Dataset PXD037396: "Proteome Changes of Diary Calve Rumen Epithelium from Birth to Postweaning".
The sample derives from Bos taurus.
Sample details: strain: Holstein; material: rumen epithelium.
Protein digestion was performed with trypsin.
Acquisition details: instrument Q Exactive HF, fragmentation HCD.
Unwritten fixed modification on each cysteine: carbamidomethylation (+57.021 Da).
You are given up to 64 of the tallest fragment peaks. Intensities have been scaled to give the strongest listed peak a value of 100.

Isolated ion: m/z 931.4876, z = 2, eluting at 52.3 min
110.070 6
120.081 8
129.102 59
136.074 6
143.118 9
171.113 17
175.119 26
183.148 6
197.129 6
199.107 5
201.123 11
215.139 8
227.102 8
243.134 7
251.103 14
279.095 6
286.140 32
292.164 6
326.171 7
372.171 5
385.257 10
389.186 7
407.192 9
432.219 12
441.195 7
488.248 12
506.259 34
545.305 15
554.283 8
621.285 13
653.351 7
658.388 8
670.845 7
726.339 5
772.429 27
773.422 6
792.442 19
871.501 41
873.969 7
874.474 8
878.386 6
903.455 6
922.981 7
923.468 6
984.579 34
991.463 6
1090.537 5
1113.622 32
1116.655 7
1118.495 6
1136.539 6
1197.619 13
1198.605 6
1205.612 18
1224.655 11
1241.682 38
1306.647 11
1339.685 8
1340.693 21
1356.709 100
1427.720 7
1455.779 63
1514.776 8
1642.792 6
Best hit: DYKVDQEIVNIIQER, probability 0.99
Modified residues: none
Formula: C81H132N22O28
Calculated monoisotopic mass: 1860.9581 Da
Intensity explained: 63%
Bond coverage: 13 of 14
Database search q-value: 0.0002
From protein: NADH dehydrogenase [ubiquinone] 1 beta subcomplex subunit 10 (NDUFB10, Q02373)
Protein positions: 95-109
Order not shown by the fragments: Q13-E14
Peaks accounted for: immonium Y (136.074), y1 (175.119), int(EI-CO) (215.139), int(EI) (243.134), a2 (251.103), b2 (279.095), int(YK) (292.164), b3-H2O (389.186), b3 (407.192), y3 (432.219), b4-H2O (488.248), b4 (506.259), y4 (545.305), b5 (621.285), y5 (658.388), y6 (772.429), y13²⁺ (792.442), y7 (871.501), y14²⁺ (873.969), y14²⁺ M+1 (874.474), b7 (878.386), parent-NH3²⁺ (922.981), y8 (984.579), b8 (991.463), b9 (1090.537), y9 (1113.622), y10-NH3 (1224.655), y10 (1241.682), y11-NH3 (1339.685), y11 (1356.709), y12 (1455.779)